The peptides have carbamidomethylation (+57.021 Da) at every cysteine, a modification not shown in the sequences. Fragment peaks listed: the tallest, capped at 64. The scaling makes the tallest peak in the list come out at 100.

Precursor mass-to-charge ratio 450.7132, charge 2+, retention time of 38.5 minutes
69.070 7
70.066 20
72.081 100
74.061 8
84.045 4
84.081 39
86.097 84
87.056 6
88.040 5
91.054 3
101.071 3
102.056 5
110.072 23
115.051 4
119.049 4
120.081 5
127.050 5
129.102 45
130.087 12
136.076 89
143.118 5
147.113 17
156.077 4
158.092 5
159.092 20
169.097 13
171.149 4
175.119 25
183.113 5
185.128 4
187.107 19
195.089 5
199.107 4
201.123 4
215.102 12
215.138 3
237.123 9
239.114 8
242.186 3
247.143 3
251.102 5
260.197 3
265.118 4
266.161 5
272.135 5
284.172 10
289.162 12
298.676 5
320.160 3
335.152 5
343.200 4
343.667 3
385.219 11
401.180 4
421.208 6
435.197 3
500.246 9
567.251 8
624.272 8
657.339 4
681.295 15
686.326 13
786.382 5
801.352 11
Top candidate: VDWDTHK (prob. 99%)
PTMs: none
Formula: C40H57N11O13
Theoretical neutral mass: 899.4137 Da
Precursor mass error: -2.1 ppm
Measured neutral mass: 899.412 Da
Cleavage: one end was not made by the enzyme
Order taken from the database: none
Fragment matches:
y1 +K 147.11
y2 +H 284.17
y3 +T 385.22
y4 +D 500.25
y5 +W 686.33
y5^2 343.67
y6 +D 801.35
b2 +VD 215.10
b3 +W 401.18
y1-H2O 129.10
y1-NH3 130.09
y2-H2O 266.16
y5-NH3^2 335.15
a2 187.11
imm(V) 72.08
imm(T) 74.06
imm(K-NH3) 84.08
imm(D) 88.04
imm(H) 110.07
imm(W) 159.09

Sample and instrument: This sample is of Segatella baroniae B14 origin. Experimental condition: strain: B14; material: cells; medium: M2-B. Proteolysis was carried out with trypsin. Spectra from Q Exactive HF, fragmentation method HCD.